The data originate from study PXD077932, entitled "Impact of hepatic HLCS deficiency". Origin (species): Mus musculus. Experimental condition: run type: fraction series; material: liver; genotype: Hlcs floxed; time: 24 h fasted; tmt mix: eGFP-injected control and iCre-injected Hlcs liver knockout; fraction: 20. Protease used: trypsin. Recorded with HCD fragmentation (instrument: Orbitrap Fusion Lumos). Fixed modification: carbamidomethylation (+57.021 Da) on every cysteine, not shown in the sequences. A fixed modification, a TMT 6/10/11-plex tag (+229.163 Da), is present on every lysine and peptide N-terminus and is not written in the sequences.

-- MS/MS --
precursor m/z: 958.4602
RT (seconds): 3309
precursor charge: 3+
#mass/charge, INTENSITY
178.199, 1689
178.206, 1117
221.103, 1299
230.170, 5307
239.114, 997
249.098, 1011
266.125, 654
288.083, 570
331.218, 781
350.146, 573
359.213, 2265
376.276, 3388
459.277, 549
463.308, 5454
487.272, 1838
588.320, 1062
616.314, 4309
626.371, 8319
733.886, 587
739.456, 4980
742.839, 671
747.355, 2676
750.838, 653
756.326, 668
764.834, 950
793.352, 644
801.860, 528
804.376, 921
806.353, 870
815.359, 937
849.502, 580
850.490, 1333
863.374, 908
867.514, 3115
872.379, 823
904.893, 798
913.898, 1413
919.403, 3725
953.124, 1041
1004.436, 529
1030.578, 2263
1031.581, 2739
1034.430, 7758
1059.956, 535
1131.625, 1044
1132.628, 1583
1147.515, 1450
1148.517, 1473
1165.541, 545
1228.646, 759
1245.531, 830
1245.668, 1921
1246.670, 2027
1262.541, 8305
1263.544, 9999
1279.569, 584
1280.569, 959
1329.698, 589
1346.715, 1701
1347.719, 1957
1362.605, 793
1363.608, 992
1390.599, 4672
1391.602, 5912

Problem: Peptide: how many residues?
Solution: 20 residues.

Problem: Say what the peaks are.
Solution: 376.276 = y1 +K, 463.308 = y2 +S, 626.371 = y3 +Y, 739.456 = y4 +I, 867.514 = y5 +Q, 1030.578 = y6 +Y, 1131.625 = y7 +T, 1245.668 = y8 +N, 1346.715 = y9 +T, 359.213 = b1 +E, 487.272 = b2 +Q, 616.314 = b3 +E, 747.355 = b4 +M, 804.376 = b5 +G, 919.403 = b6 +D, 1034.430 = b7 +D, 1147.515 = b8 +L, 1262.541 = b9 +D, 1390.599 = b10 +Q, 849.502 = y5-H2O, 850.490 = y5-NH3, 1228.646 = y8-NH3, 1329.698 = y9-NH3, 331.218 = a1, 459.277 = a2, 588.320 = a3, 1362.605 = a10, 221.103 = int HT-H2O, 239.114 = int HT, 266.125 = int QH, 288.083 = int GDD, 230.170 = cleaved tag, 1031.581 = y6 M+1, 1148.517 = b8 M+1, 1246.670 = y8 M+1, 1263.544 = b9 M+1, 1347.719 = y9 M+1, 1363.608 = a10 M+1, 1391.602 = b10 M+1

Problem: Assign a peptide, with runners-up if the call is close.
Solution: EQEMGDDLDQHTNTYQIYSK
Match confidence: almost certain
Other possibilities: none close